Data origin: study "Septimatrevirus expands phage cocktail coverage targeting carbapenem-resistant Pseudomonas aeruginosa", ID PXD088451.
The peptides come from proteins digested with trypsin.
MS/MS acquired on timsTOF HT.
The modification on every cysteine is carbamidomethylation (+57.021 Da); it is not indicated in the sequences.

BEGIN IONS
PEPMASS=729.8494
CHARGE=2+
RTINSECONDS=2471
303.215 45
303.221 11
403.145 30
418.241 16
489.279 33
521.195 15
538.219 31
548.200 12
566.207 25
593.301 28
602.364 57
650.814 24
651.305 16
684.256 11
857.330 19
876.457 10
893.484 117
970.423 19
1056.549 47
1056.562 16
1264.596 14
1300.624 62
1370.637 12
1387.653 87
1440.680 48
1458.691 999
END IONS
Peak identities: y2 303.215 | b4 403.145 | y3 418.241 | y4 489.279 | a5 538.219 | b5-H2O 548.200 | b5 566.207 | y9++ 593.301 | y5 602.364 | y10++ 650.814 | b7 857.330 | y7-NH3 876.457 | y7 893.484 | b8 970.423 | y8 1056.549 | y10 1300.624 | y11-NH3 1370.637 | y11 1387.653 | precursor 1458.691
Leading candidate: ASDEYYQLADKR [very strong, 99%]
Mods: none | Theoretical neutral mass: 1457.6787 Da | Precursor error: +3.8 ppm | Matched intensity: 93% | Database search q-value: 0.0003 | Order not shown by the fragments: Y6-Q7, K11-R12